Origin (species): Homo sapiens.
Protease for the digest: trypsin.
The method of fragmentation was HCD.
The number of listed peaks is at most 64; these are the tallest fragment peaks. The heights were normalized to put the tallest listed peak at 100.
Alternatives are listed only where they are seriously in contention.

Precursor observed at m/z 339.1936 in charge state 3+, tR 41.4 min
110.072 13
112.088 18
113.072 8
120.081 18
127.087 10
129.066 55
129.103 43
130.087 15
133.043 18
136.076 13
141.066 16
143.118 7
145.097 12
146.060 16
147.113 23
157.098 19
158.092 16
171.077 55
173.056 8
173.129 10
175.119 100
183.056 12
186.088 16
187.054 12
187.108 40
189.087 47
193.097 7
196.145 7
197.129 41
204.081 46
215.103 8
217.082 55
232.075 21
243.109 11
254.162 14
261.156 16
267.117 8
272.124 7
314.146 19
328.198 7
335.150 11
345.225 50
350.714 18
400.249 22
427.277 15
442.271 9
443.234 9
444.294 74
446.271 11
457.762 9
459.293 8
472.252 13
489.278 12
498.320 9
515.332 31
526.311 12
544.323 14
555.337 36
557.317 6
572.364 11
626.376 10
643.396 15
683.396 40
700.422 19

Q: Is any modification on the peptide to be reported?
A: No, nothing to report.

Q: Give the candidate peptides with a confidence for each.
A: TDVGAGALRR
Match probability: 0.99

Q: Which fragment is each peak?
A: 175.119 is y1; 217.082 is b2; 189.087 is a2; 683.396 is y7-NH3; 555.337 is y5-NH3; 400.249 is y8 2+; 700.422 is y7; 112.088 is imm(R-NH3); 350.714 is y7 2+; 158.092 is y1-NH3; 186.088 is int. GAG; 643.396 is y6; 427.277 is y3-NH3; 572.364 is y5; 626.376 is y6-NH3; 498.320 is y4-NH3; 457.762 is y9 2+; 272.124 is int. DVG